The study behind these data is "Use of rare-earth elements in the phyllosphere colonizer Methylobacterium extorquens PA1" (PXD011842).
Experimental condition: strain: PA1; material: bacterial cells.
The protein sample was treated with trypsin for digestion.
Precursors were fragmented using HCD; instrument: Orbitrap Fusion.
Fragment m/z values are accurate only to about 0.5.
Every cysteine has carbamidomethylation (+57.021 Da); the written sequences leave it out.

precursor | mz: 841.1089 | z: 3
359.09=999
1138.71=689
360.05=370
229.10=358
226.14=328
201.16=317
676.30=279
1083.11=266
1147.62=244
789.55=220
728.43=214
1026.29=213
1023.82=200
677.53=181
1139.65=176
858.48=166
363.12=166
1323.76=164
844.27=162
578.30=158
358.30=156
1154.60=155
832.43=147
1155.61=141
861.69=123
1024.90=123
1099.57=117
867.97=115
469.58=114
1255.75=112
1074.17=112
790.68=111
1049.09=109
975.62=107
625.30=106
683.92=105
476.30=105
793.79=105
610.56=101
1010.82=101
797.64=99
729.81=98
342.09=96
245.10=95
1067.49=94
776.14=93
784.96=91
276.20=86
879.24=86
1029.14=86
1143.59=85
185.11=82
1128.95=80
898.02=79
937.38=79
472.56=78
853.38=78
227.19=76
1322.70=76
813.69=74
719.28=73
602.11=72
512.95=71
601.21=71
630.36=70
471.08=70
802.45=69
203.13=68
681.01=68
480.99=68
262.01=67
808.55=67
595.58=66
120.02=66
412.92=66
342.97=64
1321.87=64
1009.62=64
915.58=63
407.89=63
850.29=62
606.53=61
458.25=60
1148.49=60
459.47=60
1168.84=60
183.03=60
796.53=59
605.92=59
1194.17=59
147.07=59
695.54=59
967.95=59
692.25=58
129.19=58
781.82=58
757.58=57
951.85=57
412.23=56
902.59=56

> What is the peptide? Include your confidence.
* VEELTRIPSETQDSFITVLSEK | confident, 99%

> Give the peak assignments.
y10 1138.71; b2 229.10; a2 201.16; y6 676.30; y7 789.55; b6 728.43; y18++ 1026.29; b18++ or y9 1023.82; y10 isotope 1139.65; y3 363.12; b3 358.30; b10 1154.60; b10 isotope 1155.61; b11 1255.75; y7 isotope 790.68; y17++ 975.62; y4 476.30; b14++ 793.79; y2 276.20; immonium F 120.02; y4-H2O 458.25; y1 147.07; y1-H2O 129.19